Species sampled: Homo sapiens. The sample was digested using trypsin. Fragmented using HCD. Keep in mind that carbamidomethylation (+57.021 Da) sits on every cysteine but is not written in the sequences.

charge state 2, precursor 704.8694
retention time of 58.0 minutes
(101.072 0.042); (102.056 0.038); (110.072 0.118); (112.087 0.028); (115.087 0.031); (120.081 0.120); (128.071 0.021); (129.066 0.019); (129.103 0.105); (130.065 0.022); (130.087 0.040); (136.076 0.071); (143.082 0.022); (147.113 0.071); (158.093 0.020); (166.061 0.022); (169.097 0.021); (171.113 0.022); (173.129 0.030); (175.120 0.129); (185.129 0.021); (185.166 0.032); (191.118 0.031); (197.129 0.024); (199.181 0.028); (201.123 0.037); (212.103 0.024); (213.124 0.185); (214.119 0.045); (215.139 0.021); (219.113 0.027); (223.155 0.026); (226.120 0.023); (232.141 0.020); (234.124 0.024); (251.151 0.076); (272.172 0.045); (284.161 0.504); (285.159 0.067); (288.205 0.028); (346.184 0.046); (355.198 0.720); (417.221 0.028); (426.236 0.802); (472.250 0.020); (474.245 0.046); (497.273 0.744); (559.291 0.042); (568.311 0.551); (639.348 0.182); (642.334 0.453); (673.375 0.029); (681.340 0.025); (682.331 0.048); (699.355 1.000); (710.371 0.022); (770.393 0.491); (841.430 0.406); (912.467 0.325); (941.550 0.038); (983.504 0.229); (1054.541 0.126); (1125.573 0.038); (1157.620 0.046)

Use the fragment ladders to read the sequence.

Precursor m/z 704.8694, charge 2+, neutral mass 1407.724 Da.

y ladder, read from the C-terminal end, beginning with water plus a proton (19.018):
y1 175.120: +156.102 = R
y2 232.141: +57.021 = G
y(n) 346.184: +114.043 = a mass that would fit N, or G + G
y(n) 417.221: +71.037 = A
y(n) 474.245: +57.024 = G
y(n) 642.334: +168.089 = possibly A + P
y(n) 699.355: +57.021 = G
y(n) 770.393: +71.038 = A
y(n) 841.430: +71.037 = A
y(n) 912.467: +71.037 = A
y(n) 983.504: +71.037 = A
y(n) 1054.541: +71.037 = A
y(n) 1125.573: +71.032 = A
From the last y ion up to MH+: 283.16 = a stretch that the mass alone does not identify

b series, read from the N-terminus, beginning at a proton (1.007):
b(n) 213.124: +212.117 = a stretch that the mass alone does not identify
b(n) 284.161: +71.037 = A
b(n) 355.198: +71.037 = A
b(n) 426.236: +71.038 = A
b(n) 497.273: +71.037 = A
b(n) 568.311: +71.038 = A
b(n) 639.348: +71.037 = A

Sequence with mass gaps: [212.117 Da]AAAAAAAG[168.089 Da]GA[114.043 Da]GR.

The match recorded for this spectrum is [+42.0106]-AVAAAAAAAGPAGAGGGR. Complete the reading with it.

212.117 = [+42.0106]-AV (calculated 212.116)
168.089 = PA (calculated 168.090)
114.043 = GG (calculated 114.043)
Total: 1407.722 Da calculated, 1407.724 Da from the precursor.

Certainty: firm, 99%
Peak assignments: 101.072 = internal AG-CO | 112.087 = immonium R-NH3 | 115.087 = internal AA-CO | 129.066 = internal AG | 143.082 = internal AA | 158.093 = y1-NH3 | 169.097 = internal PA | 171.113 = internal VA | 175.120 = y1 | 185.129 = a2 | 213.124 = b2 | 214.119 = internal AAA | 226.120 = internal AGP | 232.141 = y2 | 284.161 = b3 | 346.184 = y4 | 355.198 = b4 | 417.221 = y5 | 426.236 = b5 | 474.245 = y6 | 497.273 = b6 | 568.311 = b7 | 639.348 = b8 | 642.334 = y8 | 682.331 = y9-NH3 | 699.355 = y9 | 770.393 = y10 | 841.430 = y11 | 912.467 = y12 | 983.504 = y13 | 1054.541 = y14 | 1125.573 = y15